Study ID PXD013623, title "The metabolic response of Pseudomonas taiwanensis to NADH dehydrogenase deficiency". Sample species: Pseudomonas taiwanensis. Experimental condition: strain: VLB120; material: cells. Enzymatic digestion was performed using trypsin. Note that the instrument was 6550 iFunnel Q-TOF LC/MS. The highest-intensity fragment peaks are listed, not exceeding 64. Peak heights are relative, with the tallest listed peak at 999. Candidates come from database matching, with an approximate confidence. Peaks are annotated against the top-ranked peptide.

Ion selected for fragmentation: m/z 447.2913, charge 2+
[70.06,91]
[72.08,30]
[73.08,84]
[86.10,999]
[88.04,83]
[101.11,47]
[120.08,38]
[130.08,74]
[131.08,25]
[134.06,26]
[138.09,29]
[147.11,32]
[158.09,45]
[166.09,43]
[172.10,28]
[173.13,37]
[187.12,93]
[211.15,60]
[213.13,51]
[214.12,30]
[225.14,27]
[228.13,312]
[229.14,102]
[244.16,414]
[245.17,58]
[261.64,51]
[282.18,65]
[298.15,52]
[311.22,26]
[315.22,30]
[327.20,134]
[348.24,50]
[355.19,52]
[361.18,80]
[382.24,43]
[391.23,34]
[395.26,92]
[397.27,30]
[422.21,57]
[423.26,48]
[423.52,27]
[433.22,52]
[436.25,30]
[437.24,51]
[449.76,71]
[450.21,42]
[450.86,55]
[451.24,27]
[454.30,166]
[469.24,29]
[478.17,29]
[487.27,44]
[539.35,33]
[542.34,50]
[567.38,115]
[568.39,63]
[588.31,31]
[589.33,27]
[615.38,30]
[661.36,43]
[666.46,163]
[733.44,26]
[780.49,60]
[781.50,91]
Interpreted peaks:
* 70.06 = imm P
* 72.08 = imm V
* 86.10 = imm L/I
* 101.11 = imm K
* 130.08 = y(1)-NH3
* 147.11 = y(1)
* 214.12 = NV internal
* 228.13 = b(2)
* 327.20 = b(3)
* 382.24 = y(7)-NH3(2+)
* 423.26 = b(4)-NH3
* 454.30 = y(4)
* 567.38 = y(5)
* 666.46 = y(6)
* 780.49 = y(7)
Putative peptide: LNVLPIPK
Reliability: confident, 99%
Mods: none
Calculated monoisotopic mass: 892.5746 Da
Error: -7.3 ppm
Intensity explained: 46%
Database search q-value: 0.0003
Order taken from the database: P5-P7